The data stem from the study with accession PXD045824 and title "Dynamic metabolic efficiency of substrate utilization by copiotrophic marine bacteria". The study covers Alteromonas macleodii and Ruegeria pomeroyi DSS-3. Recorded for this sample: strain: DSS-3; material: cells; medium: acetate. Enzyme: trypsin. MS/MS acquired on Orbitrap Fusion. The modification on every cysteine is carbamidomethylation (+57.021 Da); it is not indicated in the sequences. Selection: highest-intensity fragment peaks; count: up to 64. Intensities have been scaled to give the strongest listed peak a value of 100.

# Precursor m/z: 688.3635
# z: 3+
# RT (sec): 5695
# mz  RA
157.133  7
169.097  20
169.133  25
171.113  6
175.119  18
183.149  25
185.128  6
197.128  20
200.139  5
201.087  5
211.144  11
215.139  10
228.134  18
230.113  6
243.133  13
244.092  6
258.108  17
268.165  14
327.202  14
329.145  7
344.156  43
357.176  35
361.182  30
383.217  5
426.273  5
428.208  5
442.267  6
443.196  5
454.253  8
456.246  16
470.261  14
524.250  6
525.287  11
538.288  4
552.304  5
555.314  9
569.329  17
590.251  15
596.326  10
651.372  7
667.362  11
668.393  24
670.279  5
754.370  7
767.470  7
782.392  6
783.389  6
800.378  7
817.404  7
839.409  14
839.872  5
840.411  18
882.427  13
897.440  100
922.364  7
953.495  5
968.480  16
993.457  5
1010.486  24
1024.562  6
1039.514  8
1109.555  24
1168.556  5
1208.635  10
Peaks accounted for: 175.12 is y1, 183.15 is internal PL-CO, 200.14 is internal NL-CO, 201.09 is internal EA, 211.14 is internal PL, 215.14 is a2, 228.13 is internal NL, 230.11 is internal QE-CO, 243.13 is b2, 244.09 is internal EN, 258.11 is internal QE, 327.20 is internal NLV, 329.15 is internal QEA, 344.16 is y7 2+, 357.18 is b3, 361.18 is y3, 426.27 is internal NLVV, 442.27 is a4, 456.25 is internal ENLV, 470.26 is b4, 552.30 is b5-NH3, 569.33 is b5, 590.25 is y6, 651.37 is b6-NH3, 668.39 is b6, 670.28 is y7-NH3, 767.47 is b7, 897.44 is y9, 968.48 is y10, 1024.56 is b9, 1039.51 is y11, 1168.56 is y12
Top hit: IENLVVVQEAAPLPGGDGER
How sure: 0.99
Modifications: none
Formula: C89H147N25O31
Calculated monoisotopic mass: 2062.0695 Da
Mass error: -0.4 ppm
Bonds covered: 14 of 19
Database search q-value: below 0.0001
Source protein: Metallopeptidase, family M24 (SPO2857, Q5LPJ1)
Protein positions: 516-535
Taxon: Ruegeria pomeroyi
Precursor neutral mass: 2062.069 Da
Order not fixed by the main ion series: I1-E2, P12-L13, G15-D17, G18-E19
Further peaks fit a co-eluting peptide: APVVQQMVWYR/2 at m/z 688.86, with 169.10 is b2, 268.17 is b3, 754.37 is y5, 882.43 is y6, 1010.49 is y7, 1109.56 is y8